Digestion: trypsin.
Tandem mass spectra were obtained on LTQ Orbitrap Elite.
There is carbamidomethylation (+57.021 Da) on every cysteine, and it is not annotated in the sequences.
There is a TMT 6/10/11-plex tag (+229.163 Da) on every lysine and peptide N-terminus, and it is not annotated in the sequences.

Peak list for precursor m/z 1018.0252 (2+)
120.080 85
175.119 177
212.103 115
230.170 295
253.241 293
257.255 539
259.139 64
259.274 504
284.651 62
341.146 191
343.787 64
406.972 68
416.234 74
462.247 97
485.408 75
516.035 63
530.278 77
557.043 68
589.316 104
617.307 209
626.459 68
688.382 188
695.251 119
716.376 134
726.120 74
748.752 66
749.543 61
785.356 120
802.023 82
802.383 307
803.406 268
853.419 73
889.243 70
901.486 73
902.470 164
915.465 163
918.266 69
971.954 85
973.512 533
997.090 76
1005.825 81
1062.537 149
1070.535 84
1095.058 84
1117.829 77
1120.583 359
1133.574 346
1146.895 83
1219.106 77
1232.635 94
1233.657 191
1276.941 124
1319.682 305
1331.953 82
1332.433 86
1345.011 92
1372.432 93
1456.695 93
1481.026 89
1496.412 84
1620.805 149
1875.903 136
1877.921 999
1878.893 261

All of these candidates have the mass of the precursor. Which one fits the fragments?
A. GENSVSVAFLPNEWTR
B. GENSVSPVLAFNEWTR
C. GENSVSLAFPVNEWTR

Candidate A: GENSVSVAFLPNEWTR. b and y ions that find a matching peak: 17 for A, 9 for B and 9 for C.

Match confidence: 99%
Interpreted peaks: 120.080 immonium F, 175.119 y1, 230.170 cleaved tag, 259.139 y2-NH3, 341.146 PNE internal, 416.234 b2, 462.247 y3, 530.278 b3, 589.316 a4, 617.307 b4, 688.382 a5, 716.376 b5, 785.356 y6-NH3, 802.383 y6, 803.406 b6, 902.470 b7, 915.465 y7, 973.512 b8, 1062.537 y8, 1120.583 b9, 1133.574 y9, 1232.635 y10, 1233.657 b10, 1319.682 y11